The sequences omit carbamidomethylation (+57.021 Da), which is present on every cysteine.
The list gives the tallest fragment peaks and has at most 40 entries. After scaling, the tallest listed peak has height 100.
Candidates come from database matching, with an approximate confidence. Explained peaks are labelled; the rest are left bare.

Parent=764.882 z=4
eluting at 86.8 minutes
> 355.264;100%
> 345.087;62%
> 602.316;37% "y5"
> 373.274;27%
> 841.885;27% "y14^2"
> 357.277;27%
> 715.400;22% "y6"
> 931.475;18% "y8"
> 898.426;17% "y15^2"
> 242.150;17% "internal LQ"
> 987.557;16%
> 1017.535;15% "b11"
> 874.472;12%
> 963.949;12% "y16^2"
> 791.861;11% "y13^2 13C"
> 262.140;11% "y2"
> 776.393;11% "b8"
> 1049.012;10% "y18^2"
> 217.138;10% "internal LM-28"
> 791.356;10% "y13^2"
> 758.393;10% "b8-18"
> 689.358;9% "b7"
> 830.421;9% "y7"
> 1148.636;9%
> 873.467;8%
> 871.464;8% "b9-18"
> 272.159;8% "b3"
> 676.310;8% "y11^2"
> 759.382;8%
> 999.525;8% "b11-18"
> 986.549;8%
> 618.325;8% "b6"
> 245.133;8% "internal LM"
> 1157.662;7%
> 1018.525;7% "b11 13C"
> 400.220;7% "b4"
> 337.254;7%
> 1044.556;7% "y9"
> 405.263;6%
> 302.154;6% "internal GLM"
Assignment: SALQFAASIAGLMITTECM[+15.9949]ITDLPKDDK, 99%
Formula: C131H218N32O45S3
Calculated mass: 3055.4916 Da
Backbone bonds with an ion: 18 of 27
Species: Photorhabdus laumondii
Measured neutral mass: 3055.499 Da

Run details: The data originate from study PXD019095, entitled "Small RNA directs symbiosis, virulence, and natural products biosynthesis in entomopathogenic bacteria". Sample species: Photorhabdus laumondii. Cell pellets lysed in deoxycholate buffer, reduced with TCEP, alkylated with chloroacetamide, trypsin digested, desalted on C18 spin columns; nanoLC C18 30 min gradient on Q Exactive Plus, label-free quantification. The peptides result from digestion with trypsin.